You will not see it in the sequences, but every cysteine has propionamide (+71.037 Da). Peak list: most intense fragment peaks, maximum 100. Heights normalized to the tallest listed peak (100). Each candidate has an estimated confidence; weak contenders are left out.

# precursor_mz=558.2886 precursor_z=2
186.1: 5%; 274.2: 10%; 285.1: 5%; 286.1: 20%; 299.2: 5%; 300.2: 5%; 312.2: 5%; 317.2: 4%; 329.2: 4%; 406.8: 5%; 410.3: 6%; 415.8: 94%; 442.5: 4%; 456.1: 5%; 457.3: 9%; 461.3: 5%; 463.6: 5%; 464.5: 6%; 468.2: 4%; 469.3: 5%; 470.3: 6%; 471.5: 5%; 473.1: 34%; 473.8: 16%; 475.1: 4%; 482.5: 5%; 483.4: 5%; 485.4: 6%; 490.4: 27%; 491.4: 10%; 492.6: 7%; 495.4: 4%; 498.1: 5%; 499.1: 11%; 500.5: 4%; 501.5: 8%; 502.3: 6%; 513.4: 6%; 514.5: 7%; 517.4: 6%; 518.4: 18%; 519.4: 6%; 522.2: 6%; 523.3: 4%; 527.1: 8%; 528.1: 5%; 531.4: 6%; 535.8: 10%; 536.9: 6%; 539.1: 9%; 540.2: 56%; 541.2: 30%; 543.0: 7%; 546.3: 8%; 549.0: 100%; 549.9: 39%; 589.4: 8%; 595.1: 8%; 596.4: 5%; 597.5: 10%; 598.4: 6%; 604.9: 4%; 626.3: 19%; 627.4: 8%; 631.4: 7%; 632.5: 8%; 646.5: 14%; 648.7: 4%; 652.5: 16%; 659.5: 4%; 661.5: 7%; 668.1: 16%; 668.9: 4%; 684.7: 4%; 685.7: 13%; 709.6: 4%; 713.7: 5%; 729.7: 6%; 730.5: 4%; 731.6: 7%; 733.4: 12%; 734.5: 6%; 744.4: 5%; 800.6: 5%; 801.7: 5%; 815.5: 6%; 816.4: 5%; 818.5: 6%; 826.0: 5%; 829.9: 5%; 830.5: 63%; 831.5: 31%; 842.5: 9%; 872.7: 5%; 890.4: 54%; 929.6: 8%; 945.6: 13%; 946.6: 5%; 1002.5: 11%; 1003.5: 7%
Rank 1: IGDPSGVSEVR
Certainty: confident, 99%
Modified residues: none
Molecular formula: C46H78N14O18
Calculated mass: 1114.5619 Da
Precursor mass error: +0.7 ppm
Cleavages seen: 8 of 10
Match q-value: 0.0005
Precursor neutral mass: 1114.563 Da
Marked peaks: {"y2": 274.2, "b3": 286.1, "y8 2+": 415.8, "b5": 470.3, "y9 2+": 473.1, "y4": 490.4, "y4 M+1": 491.4, "p-H2O 2+": 549.0, "y5": 589.4, "b7": 626.3, "b7 M+1": 627.4, "y6": 646.5, "y7": 733.4, "y7 M+1": 734.5, "y8": 830.5, "y8 M+1": 831.5, "b9": 842.5, "y9": 945.6, "y9 M+1": 946.6, "y10": 1002.5, "y10 M+1": 1003.5}

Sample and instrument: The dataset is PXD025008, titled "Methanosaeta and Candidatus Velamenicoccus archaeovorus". Sample details: run type: fraction series; organism: Methanosaeta and Candidatus Velamenicoccus archaeovorus (enrichment culture); material: cells; medium: methanogenic medium with limonene as carbon source; fraction: gel slice 01. The digest was prepared with trypsin. Data were collected with CID fragmentation on LTQ Orbitrap Velos. Fragments were measured at unit resolution, so match them within 0.5 m/z.